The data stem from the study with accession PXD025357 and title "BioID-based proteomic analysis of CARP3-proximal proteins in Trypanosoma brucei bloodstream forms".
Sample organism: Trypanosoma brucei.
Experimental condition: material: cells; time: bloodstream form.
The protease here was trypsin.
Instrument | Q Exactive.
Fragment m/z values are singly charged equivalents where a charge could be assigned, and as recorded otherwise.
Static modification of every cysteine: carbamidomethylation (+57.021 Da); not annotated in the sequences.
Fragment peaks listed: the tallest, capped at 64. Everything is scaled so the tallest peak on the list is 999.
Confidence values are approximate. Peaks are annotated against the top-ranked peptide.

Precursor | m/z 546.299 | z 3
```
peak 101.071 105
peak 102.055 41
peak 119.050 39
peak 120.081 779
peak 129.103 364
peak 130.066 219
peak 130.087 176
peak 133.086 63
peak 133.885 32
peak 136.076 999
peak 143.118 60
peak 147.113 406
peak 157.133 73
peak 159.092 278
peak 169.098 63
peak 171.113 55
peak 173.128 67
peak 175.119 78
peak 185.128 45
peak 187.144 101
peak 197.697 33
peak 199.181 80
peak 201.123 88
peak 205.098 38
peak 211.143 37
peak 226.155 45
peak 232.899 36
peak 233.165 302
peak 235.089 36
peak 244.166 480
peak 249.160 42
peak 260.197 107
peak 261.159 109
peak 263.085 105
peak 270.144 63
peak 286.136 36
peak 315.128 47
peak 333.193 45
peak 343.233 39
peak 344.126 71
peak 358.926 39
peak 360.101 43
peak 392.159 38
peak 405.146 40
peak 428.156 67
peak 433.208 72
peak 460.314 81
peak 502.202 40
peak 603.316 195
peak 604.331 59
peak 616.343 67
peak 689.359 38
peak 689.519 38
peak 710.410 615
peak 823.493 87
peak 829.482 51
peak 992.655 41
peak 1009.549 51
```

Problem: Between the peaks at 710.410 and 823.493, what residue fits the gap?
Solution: The two peaks differ by 113.083; this matches leucine or isoleucine (L/I), residue mass 113.084.

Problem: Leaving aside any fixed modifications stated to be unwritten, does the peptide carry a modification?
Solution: None.

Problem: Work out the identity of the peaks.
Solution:
147.113,y1 +K
260.197,y2 +L
187.144,y3^2 +L
460.314,y4 +S
710.410,y6 +YS
823.493,y7 +L
1009.549,y9 +DA
185.128,b2 +IA
129.103,y1-H2O
130.087,y1-NH3
157.133,a2
315.128,int(AQD)
101.071,imm. Q
136.076,imm. Y

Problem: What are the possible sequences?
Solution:
#1 IAQDTVDALYSSLLK [confident]